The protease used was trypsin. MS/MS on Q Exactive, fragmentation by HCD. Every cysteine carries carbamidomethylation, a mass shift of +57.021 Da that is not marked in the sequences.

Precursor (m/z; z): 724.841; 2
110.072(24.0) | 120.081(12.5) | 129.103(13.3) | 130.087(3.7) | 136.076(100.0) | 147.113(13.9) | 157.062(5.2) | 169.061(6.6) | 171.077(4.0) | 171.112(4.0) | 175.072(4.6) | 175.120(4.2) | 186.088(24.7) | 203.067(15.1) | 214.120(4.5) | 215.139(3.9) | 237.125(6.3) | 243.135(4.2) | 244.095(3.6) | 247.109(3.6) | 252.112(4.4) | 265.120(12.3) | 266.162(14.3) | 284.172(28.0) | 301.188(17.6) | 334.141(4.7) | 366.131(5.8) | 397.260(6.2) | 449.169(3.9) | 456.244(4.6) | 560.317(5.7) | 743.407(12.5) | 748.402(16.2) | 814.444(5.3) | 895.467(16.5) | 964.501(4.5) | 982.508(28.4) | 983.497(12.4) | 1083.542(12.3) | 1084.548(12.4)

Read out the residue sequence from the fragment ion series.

Precursor record: m/z 724.841 | charge 2+ | neutral mass 1447.667 Da.

Take water plus a proton (19.018) as the start and read the y series from the C-terminus:
y1 147.113: +128.095 = K
y2 284.172: +137.059 = H
y3 397.260: +113.088 = L/I
y4 560.317: +163.057 = Y
y6 748.402: +188.085 = a mass that would fit S + T
y7 895.467: +147.065 = F
y8 982.508: +87.041 = S
y9 1083.542: +101.034 = T
Step from the final y ion to the whole peptide (MH+): 365.13 = unidentified residues

With a proton (1.007) as the starting point, the b ladder from the N-terminus reads:
b2 203.067: +202.060 = a mass that would fit A + M, or D + S
b3 366.131: +163.064 = Y

Sequence with mass gaps: <202.060>YTSF<188.085>YLHK. Leu and Ile weigh the same, so both are written L.

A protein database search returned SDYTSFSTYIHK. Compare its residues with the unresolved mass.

The gap of 202.060 is SD, calculated 202.059.
The gap of 188.085 is ST, calculated 188.080.
Calculated mass 1447.662 Da; observed 1447.667 Da.

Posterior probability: 99%
Marked peaks: imm. Y 136.076, y8 982.508, y2 284.172, imm. H 110.072, y7 895.467, y6 748.402, b2 203.067, y2-H2O 266.162, y1 147.113, y1-H2O 129.103, imm. F 120.081, y9 isotope 1084.548, internal-YT 265.120, y9 1083.542, internal-YT-CO 237.125, y3 397.260, b3 366.131, y4 560.317, a2 175.072, y8-H2O 964.501, b4-H2O 449.169, y1-NH3 130.087, internal-YT-H2O 247.109